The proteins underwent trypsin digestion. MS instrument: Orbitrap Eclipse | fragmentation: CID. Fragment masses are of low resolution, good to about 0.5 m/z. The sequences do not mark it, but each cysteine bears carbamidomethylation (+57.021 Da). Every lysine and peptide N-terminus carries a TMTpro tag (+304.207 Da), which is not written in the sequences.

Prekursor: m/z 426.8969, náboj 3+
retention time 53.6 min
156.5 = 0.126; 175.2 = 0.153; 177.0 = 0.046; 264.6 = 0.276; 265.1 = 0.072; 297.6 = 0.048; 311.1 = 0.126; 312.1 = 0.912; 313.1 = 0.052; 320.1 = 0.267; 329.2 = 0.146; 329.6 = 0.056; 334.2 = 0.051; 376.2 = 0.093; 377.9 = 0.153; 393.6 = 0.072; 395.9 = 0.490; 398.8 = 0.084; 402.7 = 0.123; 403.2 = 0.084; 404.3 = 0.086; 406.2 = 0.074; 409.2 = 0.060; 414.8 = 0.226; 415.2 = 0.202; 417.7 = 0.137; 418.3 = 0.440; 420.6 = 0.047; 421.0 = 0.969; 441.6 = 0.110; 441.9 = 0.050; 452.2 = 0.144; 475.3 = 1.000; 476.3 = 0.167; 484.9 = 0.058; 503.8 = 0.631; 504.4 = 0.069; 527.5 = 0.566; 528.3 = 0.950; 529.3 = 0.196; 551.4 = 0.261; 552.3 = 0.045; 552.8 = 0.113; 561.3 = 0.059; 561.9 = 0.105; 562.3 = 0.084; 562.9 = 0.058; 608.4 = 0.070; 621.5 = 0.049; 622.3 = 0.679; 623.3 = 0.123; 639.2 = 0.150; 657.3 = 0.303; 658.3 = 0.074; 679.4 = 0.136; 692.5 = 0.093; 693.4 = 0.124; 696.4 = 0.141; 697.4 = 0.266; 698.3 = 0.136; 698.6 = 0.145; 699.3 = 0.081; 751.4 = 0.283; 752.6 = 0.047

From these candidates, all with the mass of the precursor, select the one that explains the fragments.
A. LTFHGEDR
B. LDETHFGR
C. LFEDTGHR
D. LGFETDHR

LGFETDHR, candidate D. Match counts for b and y ions: 5 for A, 3 for B, 5 for C and 13 for D.

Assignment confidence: almost certain, 99%
Matched peaks:
y1: 175.2
y4^2: 264.6
y2: 312.1
y5^2: 329.2
b4^2: 376.2
y6-H2O^2: 393.6
y6^2: 402.7
y3-H2O: 409.2
b5-H2O^2: 417.7
b1: 418.3
precursor-H2O^3: 421.0
b2: 475.3
b2 iso1: 476.3
y4: 528.3
y4 iso1: 529.3
b7^2: 552.8
b3: 622.3
b3 iso1: 623.3
y5: 657.3
y5 iso1: 658.3
b4: 751.4
b4 iso1: 752.6